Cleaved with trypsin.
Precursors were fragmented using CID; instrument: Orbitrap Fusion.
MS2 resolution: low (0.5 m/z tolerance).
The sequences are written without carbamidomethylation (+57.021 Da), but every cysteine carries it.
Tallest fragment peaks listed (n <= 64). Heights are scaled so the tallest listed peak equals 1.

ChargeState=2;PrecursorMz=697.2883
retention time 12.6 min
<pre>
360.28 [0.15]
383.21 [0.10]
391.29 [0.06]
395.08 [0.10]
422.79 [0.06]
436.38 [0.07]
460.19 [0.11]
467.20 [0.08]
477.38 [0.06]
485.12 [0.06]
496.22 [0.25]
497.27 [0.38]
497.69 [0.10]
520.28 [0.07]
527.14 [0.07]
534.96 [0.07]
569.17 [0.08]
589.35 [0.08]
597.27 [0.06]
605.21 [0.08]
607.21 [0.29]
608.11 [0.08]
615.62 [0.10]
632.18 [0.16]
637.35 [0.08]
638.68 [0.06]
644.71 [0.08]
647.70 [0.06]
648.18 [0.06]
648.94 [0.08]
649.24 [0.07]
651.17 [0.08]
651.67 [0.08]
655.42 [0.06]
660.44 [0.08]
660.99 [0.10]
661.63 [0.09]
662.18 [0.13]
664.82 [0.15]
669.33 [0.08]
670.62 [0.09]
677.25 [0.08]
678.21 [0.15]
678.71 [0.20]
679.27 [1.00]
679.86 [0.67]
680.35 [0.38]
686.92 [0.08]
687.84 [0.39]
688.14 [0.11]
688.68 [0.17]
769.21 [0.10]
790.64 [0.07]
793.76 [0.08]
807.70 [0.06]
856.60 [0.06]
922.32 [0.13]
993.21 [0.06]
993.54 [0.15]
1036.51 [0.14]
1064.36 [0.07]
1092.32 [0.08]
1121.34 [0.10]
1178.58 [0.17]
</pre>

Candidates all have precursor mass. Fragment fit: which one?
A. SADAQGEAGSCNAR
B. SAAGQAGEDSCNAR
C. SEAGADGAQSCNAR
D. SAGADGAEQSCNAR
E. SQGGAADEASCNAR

The answer is E.

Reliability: almost certain, 99%
Fragment annotation:
ion	m/z
y_3	360.28
b_5-H2O	383.21
y_9 2+	497.27
y_4	520.28
b_7-H2O	569.17
y_5-H2O	589.35
y_5	607.21
y_5 iso1	608.11
y_6	678.21
precursor-H2O 2+	687.84
b_9-H2O	769.21
y_8	922.32
y_9	993.54
y_10	1064.36
y_11	1121.34
y_12	1178.58